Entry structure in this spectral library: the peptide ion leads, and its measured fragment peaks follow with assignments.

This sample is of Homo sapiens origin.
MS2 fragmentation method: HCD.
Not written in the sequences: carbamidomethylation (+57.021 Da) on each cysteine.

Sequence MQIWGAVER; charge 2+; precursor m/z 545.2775
<110.071, 3>
<120.081, 7>
<129.065, 1> = internal-GA
<129.102, 12>
<130.065, 1>
<130.086, 5>
<134.993, 5>
<136.075, 17>
<141.102, 2>
<147.113, 7>
<149.074, 27>
<158.092, 1> = y1-17
<159.091, 13> = W immonium
<161.641, 1>
<169.133, 3>
<170.060, 1>
<175.119, 15> = y1
<183.149, 2>
<187.087, 1>
<196.143, 2>
<197.128, 8>
<199.179, 1>
<201.123, 1>
<207.112, 12>
<211.143, 2>
<212.103, 7>
<214.155, 5> = internal-QI-28
<227.174, 1>
<232.111, 3> = a2
<235.107, 2>
<242.148, 2> = internal-QI
<243.079, 19> = b2-17
<244.165, 5>
<252.661, 1>
<258.145, 5>
<260.106, 89> = b2
<262.101, 1>
<269.125, 1>
<272.172, 2>
<276.154, 2>
<287.132, 2> = y2-17
<294.179, 2>
<301.114, 1>
<304.163, 3> = y2
<342.211, 7>
<359.186, 1> = y6^2+
<364.717, 2>
<369.223, 6>
<373.189, 16> = b3
<403.228, 6> = y3
<428.228, 1> = internal-QIW
<468.220, 2>
<470.272, 2>
<470.752, 3> = y8-18^2+
<472.326, 1>
<474.265, 7> = y4
<527.768, 2>
<531.287, 56> = y5
<559.268, 2> = b4
<583.354, 2>
<586.367, 3>
<643.339, 7>
<683.419, 19>
<700.340, 5> = y6-17
<711.418, 1>
<717.365, 100> = y6
<740.400, 2>
<756.421, 5>
<793.410, 1>
<830.448, 94> = y7
<879.542, 17>
<941.485, 12> = y8-17
<958.512, 8> = y8
<1090.234, 2>
Certainty: 0.99

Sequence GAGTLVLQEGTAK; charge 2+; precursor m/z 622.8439
<110.071, 3>
<120.081, 3>
<129.066, 11> = b2
<129.102, 16> = y1-18
<130.086, 4> = y1-17
<131.081, 4> = internal-GT-28
<136.076, 2>
<137.489, 1>
<141.065, 3> = internal-GT-18
<144.589, 1>
<147.112, 9> = y1
<155.068, 2>
<157.097, 2>
<159.076, 5> = internal-GT
<159.112, 3>
<173.127, 2>
<175.119, 9>
<185.092, 2>
<185.164, 4> = internal-LV-28
<186.087, 4> = b3
<187.108, 3>
<187.144, 4> = internal-TL-28
<197.128, 7> = internal-TL-18
<201.123, 2> = y2-17
<213.160, 2> = internal-LV
<214.153, 2> = internal-LQ-28
<215.138, 4> = internal-TL
<218.150, 3> = y2
<224.319, 2>
<225.121, 2>
<228.134, 4>
<229.115, 2>
<230.112, 2> = internal-AGT
<235.108, 11>
<241.128, 10>
<242.113, 3>
<242.150, 4> = internal-LQ
<254.149, 13> = internal-GTL-18
<255.145, 2>
<263.103, 3>
<269.124, 24> = b4-18
<272.160, 3> = internal-GTL
<287.134, 17> = b4
<288.202, 16>
<294.180, 3>
<319.197, 3> = y3
<337.185, 5>
<354.213, 14>
<358.207, 3> = y4-18
<372.224, 8> = a5
<376.217, 13> = y4
<382.208, 34> = b5-18
<400.219, 9> = b5
<432.259, 3>
<436.257, 4>
<453.281, 3>
<454.265, 3>
<470.261, 3> = internal-VLQE
<481.276, 21> = b6-18
<490.696, 2>
<499.287, 3> = b6
<502.250, 3>
<502.738, 3>
<505.260, 23> = y5
<549.808, 3> = y11-18^2+
<594.359, 9> = b7-18
<613.847, 4>
<615.308, 4> = y6-18
<616.294, 20> = y6-17
<632.373, 4>
<633.312, 31> = y6
<634.385, 3>
<676.324, 3>
<681.351, 2>
<731.430, 3>
<746.401, 100> = y7
<818.475, 4>
<823.408, 2>
<845.468, 93> = y8
<847.463, 3>
<855.331, 3>
<880.393, 3>
<902.462, 3>
<929.476, 4>
<940.528, 3>
<952.434, 11>
<953.422, 3>
<958.557, 33> = y9
<959.547, 19>
<1003.484, 3>
<1016.508, 4>
<1098.638, 3>
<1115.496, 9>
<1116.610, 3>
Certainty: 0.99

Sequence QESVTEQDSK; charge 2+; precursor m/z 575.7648
<101.071, 11> = a1
<102.055, 5> = E immonium
<110.072, 13>
<110.678, 2>
<116.071, 2>
<117.102, 3>
<120.081, 3>
<128.001, 2>
<129.066, 5>
<129.102, 46> = y1-18
<130.087, 19> = y1-17
<141.102, 8>
<144.811, 2>
<147.113, 28> = y1
<159.113, 22>
<167.081, 5>
<175.087, 16>
<175.120, 7>
<184.072, 3>
<188.129, 3>
<194.807, 3>
<194.816, 18>
<195.077, 9>
<200.139, 4>
<211.108, 10>
<212.103, 14>
<213.087, 13> = internal-TE-18
<216.134, 10> = y2-18
<217.081, 3> = internal-ES
<218.150, 3>
<228.134, 33>
<230.114, 24> = a2
<231.097, 3> = internal-TE
<234.145, 49> = y2
<240.099, 16> = b2-18
<241.082, 14> = b2-17
<244.092, 3> = internal-QD
<244.165, 2>
<258.108, 14> = b2
<269.931, 2>
<272.172, 3>
<288.154, 2> = internal-SVT
<300.119, 4>
<310.103, 4>
<313.166, 10>
<314.165, 3>
<324.130, 3>
<327.130, 8> = b3-18
<328.114, 13> = b3-17
<331.176, 87>
<344.787, 2>
<349.190, 30>
<354.161, 2> = y6^2+
<359.156, 3> = internal-TEQ
<362.691, 21>
<364.125, 2>
<373.134, 3> = internal-EQD
<380.208, 3>
<381.176, 12>
<399.187, 14>
<402.685, 3>
<408.186, 3>
<409.172, 4>
<426.197, 8> = b4-18
<430.208, 5>
<430.721, 2>
<459.232, 13>
<460.215, 4>
<461.108, 2>
<477.232, 15> = y4
<487.610, 3>
<510.217, 5>
<512.469, 3>
<528.230, 9> = b5-17
<530.268, 9>
<557.265, 3>
<557.754, 9>
<558.302, 5>
<566.278, 3>
<566.759, 91> = parent-18^2+
<568.690, 2>
<588.262, 4> = y5-18
<606.273, 24> = y5
<627.321, 21>
<628.136, 2>
<656.284, 3> = b6-18
<689.310, 3> = y6-18
<698.357, 5>
<700.727, 2>
<707.321, 100> = y6
<724.374, 30>
<751.245, 2>
<806.388, 13> = y7
<808.415, 3>
<813.302, 3>
<826.446, 3>
<893.421, 61> = y8
<899.370, 24> = b8-18
<1022.468, 5> = y9
<1122.742, 2>
Certainty: 0.99

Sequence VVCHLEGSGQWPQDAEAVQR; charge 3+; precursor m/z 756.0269
<101.072, 7> = Q immonium
<110.072, 7> = H immonium
<115.087, 7>
<116.071, 5>
<120.081, 22>
<130.066, 10>
<132.081, 12>
<136.076, 10>
<143.082, 4>
<159.092, 82> = W immonium
<170.061, 3>
<171.077, 7>
<171.149, 6> = a2
<173.130, 4>
<175.119, 11> = y1
<185.128, 5>
<189.088, 4>
<198.124, 4> = internal-PQ-28
<201.124, 6>
<215.139, 3>
<217.098, 6>
<226.119, 14> = internal-PQ
<228.134, 5> = internal-VQ
<240.135, 5>
<254.114, 3> = internal-AEA-18
<258.145, 7>
<262.118, 24>
<262.141, 4>
<272.124, 8> = internal-AEA
<298.095, 4> = internal-CH
<303.178, 5> = y2
<341.146, 11> = internal-PQD
<343.234, 7>
<371.230, 6>
<375.201, 4>
<402.246, 5> = y3
<411.181, 4> = internal-CHL
<412.179, 3>
<468.239, 4> = a4
<473.284, 14> = y4
<478.734, 3>
<483.268, 4>
<496.234, 8> = b4
<498.743, 9> = y9-17^2+
<507.255, 43> = y9^2+
<554.308, 4>
<581.324, 4> = a5
<600.293, 8> = y10^2+
<602.328, 11> = y5
<609.320, 11> = b5
<627.288, 3> = b11^2+
<627.793, 4> = b11^2+ iso1
<673.363, 25> = y6
<686.265, 4>
<697.314, 10>
<701.365, 3>
<703.335, 5>
<707.323, 4>
<709.326, 3>
<738.361, 15> = b6
<773.303, 13>
<775.440, 4>
<788.392, 45> = y7
<795.379, 6> = b7
<810.401, 8>
<816.417, 5>
<862.477, 4>
<864.392, 4>
<869.362, 5>
<872.374, 9>
<873.427, 5>
<882.413, 7> = b8
<899.426, 11> = y8-17
<916.448, 23> = y8
<921.426, 4> = b9-18
<939.443, 6> = b9
<956.460, 11>
<972.517, 4>
<978.465, 3>
<980.507, 6>
<986.513, 4>
<996.479, 5> = y9-17
<1013.502, 100> = y9
<1030.521, 6>
<1031.531, 7>
<1035.439, 11>
<1039.494, 6> = a10
<1049.483, 3> = b10-18
<1067.497, 50> = b10
<1131.589, 4>
<1132.573, 4>
<1136.482, 13>
<1180.622, 23>
<1186.646, 9>
<1190.633, 6>
<1199.582, 4> = y10
<1219.617, 4>
<1225.574, 7> = a11
<1249.567, 6>
<1253.578, 13> = b11
Certainty: 0.99

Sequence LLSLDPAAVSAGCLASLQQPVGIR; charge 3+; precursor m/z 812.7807
<169.097, 16>
<173.128, 19>
<175.118, 32> = y1
<185.165, 15>
<199.180, 36> = a2
<200.139, 15>
<201.124, 17>
<213.160, 18>
<214.118, 15>
<215.139, 5>
<227.175, 43> = b2
<228.133, 6>
<233.165, 17>
<240.135, 25> = internal-PAA
<254.149, 8> = internal-PVG
<258.145, 12> = internal-AVS
<260.107, 22>
<275.172, 13>
<285.155, 12>
<296.196, 14> = b3-18
<311.172, 7> = internal-SLQ-18
<314.208, 6> = b3
<316.151, 6> = internal-SLD
<327.202, 36>
<329.184, 5> = internal-SLQ
<339.202, 14> = internal-PAAV
<344.196, 13>
<345.223, 18> = y3
<354.691, 15>
<407.174, 12>
<427.228, 6>
<507.242, 10>
<515.778, 21>
<524.315, 15> = b5-18
<541.346, 100> = y5
<564.254, 26>
<588.331, 13>
<648.349, 31>
<652.376, 7> = y6-17
<663.321, 26>
<669.404, 52> = y6
<697.435, 35>
<703.358, 18>
<708.378, 42> = y21^3+
<710.394, 12>
<728.842, 6>
<734.361, 28>
<736.376, 5>
<764.350, 6>
<774.404, 29>
<780.432, 14> = y7-17
<781.442, 21> = b8
<791.423, 7>
<792.455, 52>
<797.460, 75> = y7
<798.474, 31>
<810.518, 6>
<826.381, 6>
<827.402, 14>
<841.954, 7>
<842.454, 17>
<847.443, 15>
<870.441, 6>
<880.513, 22> = b9
<881.528, 7>
<887.483, 34>
<898.430, 6>
<910.550, 27> = y8
<922.479, 19>
<923.478, 28>
<932.481, 6>
<934.479, 44>
<939.493, 6> = y19-17^2+
<964.013, 7>
<991.479, 7>
<997.579, 62> = y9
<999.565, 5>
<1013.491, 15>
<1014.487, 19>
<1016.529, 57>
<1030.539, 20>
<1033.545, 17>
<1068.618, 45> = y10
<1108.566, 5>
<1144.615, 16>
<1145.640, 14>
<1164.624, 7>
<1170.599, 19>
<1181.680, 12> = y11
<1187.614, 12>
<1198.630, 5>
<1215.558, 7>
<1256.638, 15>
<1257.669, 6>
<1269.570, 7>
<1295.680, 24>
<1397.737, 6>
<1398.743, 19> = y13
<1399.766, 6>
<1556.808, 12> = y15
Certainty: 0.99